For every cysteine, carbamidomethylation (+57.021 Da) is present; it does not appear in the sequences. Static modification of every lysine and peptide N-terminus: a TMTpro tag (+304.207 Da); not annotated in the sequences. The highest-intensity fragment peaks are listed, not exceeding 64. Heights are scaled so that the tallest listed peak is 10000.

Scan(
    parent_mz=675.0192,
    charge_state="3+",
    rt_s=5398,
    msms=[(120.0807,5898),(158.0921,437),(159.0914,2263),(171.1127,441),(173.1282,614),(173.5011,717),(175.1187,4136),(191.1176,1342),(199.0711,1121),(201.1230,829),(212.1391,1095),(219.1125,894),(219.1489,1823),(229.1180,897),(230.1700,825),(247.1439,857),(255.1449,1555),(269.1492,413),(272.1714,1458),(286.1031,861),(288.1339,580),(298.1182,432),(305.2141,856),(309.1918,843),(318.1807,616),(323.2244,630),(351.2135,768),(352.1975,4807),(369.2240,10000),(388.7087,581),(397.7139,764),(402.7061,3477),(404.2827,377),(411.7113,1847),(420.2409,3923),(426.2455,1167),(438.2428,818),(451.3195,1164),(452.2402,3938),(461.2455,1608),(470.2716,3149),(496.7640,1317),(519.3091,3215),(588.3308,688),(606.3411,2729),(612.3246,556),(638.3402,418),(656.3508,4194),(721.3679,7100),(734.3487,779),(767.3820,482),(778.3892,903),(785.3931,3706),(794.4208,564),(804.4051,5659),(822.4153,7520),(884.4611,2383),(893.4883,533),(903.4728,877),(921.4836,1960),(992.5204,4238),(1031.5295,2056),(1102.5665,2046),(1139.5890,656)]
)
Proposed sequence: DVSDTVAFVEWTPPR - 0.99
Mods: only the fixed ones | Mass error: -1.2 ppm | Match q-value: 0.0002 | Source protein: Tenascin-R (Tnr, Q05546) | Protein positions: 513-527 | Taxon: Rattus norvegicus
What each peak is: 175.12 [y1], 272.17 [y2], 369.22 [y3], 470.27 [y4], 656.35 [y5], 785.39 [y6], 884.46 [y7], 1031.53 [y8], 1102.57 [y9], 420.24 [b1], 519.31 [b2], 606.34 [b3], 721.37 [b4], 822.42 [b5], 921.48 [b6], 992.52 [b7], 1139.59 [b8], 158.09 [y1-NH3], 255.14 [y2-NH3], 351.21 [y3-H2O], 352.20 [y3-NH3], 638.34 [y5-H2O], 767.38 [y6-H2O], 588.33 [b3-H2O], 804.41 [b5-H2O], 903.47 [b6-H2O], 794.42 [a5], 893.49 [a6], 171.11 [internal VA], 173.13 [internal TV-CO], 191.12 [internal AF-CO], 201.12 [internal TV], 219.11 [internal AF], 219.15 [internal FV-CO], 229.12 [internal VE], 247.14 [internal FV], 288.13 [internal WT], 318.18 [internal VAF], 120.08 [F immonium], 159.09 [W immonium], 305.21 [tag ion]

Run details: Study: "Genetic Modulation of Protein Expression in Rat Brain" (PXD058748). Species of origin: Rattus norvegicus. The sample: material: whole brain. Digestion: trypsin. Precursors were fragmented using HCD; instrument: Orbitrap Fusion.